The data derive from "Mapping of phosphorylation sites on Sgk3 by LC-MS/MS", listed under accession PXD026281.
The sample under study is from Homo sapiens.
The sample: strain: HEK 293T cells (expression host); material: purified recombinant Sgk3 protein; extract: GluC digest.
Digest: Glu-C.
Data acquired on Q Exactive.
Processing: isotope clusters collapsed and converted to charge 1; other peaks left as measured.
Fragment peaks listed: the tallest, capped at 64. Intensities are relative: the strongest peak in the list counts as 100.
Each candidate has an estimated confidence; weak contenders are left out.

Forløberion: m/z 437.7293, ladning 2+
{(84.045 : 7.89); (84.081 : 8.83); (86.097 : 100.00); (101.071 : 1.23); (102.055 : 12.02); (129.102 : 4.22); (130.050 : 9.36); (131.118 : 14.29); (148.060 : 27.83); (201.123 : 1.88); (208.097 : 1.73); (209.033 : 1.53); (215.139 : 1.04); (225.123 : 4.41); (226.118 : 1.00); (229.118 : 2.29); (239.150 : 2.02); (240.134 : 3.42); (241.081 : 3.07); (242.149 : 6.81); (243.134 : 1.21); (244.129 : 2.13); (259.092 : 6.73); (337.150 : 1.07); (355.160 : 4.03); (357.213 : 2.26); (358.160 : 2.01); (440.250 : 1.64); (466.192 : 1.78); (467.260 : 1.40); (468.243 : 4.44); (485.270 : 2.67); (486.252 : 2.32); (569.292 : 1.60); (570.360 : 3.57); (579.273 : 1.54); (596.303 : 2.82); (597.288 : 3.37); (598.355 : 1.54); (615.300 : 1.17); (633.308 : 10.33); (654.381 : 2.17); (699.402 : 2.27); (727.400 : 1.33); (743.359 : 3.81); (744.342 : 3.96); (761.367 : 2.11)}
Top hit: LQKDLEE
How sure: high, 99%
PTMs: none; Chemical formula: C37H63N9O15; Calculated mass: 873.4444 Da; Matched intensity: 82%; Bonds covered: 5 of 6; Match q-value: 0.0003; Measured neutral mass: 873.444 Da; Stretches of unproven order: K3-D4
Peaks accounted for: y_1 148.060; y_5 633.308; y_6 761.367; b_2 242.149; b_4 485.270; b_5 598.355; b_6 727.400; y_1-H2O 130.050; y_2-H2O 259.092; y_5-H2O 615.300; y_6-H2O 743.359; y_6-NH3 744.342; b_2-NH3 225.123; b_4-H2O 467.260; b_4-NH3 468.243; a_5 570.360; a_6 699.402; internal DL-CO 201.123; internal LE-CO 215.139; internal DL 229.118; internal LE 243.134; internal KD 244.129; internal KDL 357.213; internal DLE 358.160; internal KDLE 486.252; imm(E-H2O) 84.045; imm(K-NH3) 84.081; imm(L/I) 86.097; imm(Q) 101.071; imm(E) 102.055